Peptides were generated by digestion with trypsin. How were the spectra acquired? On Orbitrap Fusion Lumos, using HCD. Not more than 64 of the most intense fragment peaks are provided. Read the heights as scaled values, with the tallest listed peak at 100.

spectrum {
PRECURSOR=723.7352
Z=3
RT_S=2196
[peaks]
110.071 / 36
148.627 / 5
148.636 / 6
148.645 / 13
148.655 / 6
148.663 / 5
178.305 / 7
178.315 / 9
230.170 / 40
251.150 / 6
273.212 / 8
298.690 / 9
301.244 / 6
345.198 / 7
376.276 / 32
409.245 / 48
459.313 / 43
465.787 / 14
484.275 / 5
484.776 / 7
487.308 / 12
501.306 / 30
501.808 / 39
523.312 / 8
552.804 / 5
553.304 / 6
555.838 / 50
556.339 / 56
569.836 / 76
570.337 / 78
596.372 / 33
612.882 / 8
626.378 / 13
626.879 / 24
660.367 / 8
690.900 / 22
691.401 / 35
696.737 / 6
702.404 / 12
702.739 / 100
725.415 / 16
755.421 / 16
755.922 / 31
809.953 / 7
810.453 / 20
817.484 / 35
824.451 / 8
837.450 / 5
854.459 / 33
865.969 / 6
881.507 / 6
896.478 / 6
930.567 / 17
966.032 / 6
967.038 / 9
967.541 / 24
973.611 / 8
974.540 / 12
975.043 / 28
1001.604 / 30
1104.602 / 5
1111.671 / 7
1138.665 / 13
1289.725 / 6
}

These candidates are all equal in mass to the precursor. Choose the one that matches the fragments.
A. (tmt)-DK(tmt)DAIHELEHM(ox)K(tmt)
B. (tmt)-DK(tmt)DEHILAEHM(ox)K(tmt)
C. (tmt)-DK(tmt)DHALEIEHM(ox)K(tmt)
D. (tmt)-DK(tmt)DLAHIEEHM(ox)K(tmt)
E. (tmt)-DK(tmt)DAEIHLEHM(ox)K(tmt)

Choice D ((tmt)-DK(tmt)DLAHIEEHM(ox)K(tmt)).

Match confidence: confident, 99%
Fragment ions: y1+ +K(tmt) at 376.276, y2+ +M(ox) at 523.312, y3+ +H at 660.367, b1+ +(tmt)-D at 345.198, b3+ +K(tmt)D at 817.484, b3++ at 409.245, b4+ +L at 930.567, b4++ at 465.787, b5+ +A at 1001.604, b5++ at 501.306, b6+ +H at 1138.665, b6++ at 569.836, b7++ +I at 626.378, b8++ +E at 690.900, b9++ +E at 755.421, y2-CH4SO+ at 459.313, y3-CH4SO+ at 596.372, y4-CH4SO+ at 725.415, y5-CH4SO+ at 854.459, y6-CH4SO+ at 967.541, y7-CH4SO+ at 1104.602, a5+ at 973.611, precursor-CH4SO+++ at 702.404, H immonium at 110.071, whole tag at 230.170, b6++ 13C at 570.337, b8++ 13C at 691.401